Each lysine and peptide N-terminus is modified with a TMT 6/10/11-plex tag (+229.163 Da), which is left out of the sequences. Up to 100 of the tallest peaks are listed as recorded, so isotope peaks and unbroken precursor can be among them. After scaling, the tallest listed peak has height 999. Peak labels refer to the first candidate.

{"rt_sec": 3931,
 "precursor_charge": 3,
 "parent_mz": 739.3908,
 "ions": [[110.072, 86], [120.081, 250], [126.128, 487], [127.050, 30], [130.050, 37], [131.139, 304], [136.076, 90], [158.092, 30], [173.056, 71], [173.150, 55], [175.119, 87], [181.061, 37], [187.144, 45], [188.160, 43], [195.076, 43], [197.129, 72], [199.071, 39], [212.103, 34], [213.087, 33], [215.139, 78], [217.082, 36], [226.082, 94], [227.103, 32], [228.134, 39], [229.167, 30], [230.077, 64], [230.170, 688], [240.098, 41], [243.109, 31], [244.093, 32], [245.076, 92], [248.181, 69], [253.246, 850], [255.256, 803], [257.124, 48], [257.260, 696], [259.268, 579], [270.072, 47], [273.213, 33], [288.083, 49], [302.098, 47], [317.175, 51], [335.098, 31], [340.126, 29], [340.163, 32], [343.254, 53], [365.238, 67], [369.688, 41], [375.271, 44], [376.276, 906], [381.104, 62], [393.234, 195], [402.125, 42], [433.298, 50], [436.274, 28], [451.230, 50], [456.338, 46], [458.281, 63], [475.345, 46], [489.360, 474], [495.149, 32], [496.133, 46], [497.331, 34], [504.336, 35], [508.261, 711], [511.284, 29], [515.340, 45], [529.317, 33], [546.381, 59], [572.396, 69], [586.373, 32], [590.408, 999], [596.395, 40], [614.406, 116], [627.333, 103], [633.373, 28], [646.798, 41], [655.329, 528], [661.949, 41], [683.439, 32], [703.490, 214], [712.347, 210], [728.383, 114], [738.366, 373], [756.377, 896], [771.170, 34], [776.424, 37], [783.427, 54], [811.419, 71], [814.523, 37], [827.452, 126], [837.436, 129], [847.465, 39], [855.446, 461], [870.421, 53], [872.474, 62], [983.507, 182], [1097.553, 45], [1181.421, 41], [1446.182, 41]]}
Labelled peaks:
* 376.276 = y1+ +K
* 489.360 = y2+ +L
* 590.408 = y3+ +T
* 703.490 = y4+ +I
* 393.234 = b1+ +Y
* 508.261 = b2+ +D
* 655.329 = b3+ +F
* 756.377 = b4+ +T
* 855.446 = b5+ +V
* 983.507 = b6+ +Q
* 1097.553 = b7+ +N
* 572.396 = y3-H2O+
* 814.523 = y5-H2O+
* 837.436 = b5-H2O+
* 365.238 = a1+
* 627.333 = a3+
* 728.383 = a4+
* 827.452 = a5+
* 173.056 = internal-DG
* 187.144 = internal-IT-CO
* 197.129 = internal-IT-H2O
* 215.139 = internal-IT
* 217.082 = internal-DE-CO
* 228.134 = internal-VQ
* 230.077 = internal-ND
* 243.109 = internal-QN
* 245.076 = internal-DE
* 288.083 = internal-DGD
* 302.098 = internal-GDE
* 402.125 = internal-NDGD
* 120.081 = imm F
* 136.076 = imm Y
* 230.170 = tag ion
* 126.128 = reporter
* 131.139 = reporter
Peptide: YDFTVQNDGDEITLK, confident
Mods: only the fixed ones
Calculated monoisotopic mass: 2215.1414 Da
Precursor error: +4.1 ppm
Bonds covered: 11 of 14
Neutral mass: 2215.151 Da
Order not shown by the fragments: D8-E11

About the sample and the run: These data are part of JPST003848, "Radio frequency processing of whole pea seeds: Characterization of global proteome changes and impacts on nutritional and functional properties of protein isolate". This one is from Lathyrus oleraceus subsp. oleraceus. Recorded for this sample: material: seed protein isolate. The enzyme used for digestion was trypsin. The instrument used was Q Exactive.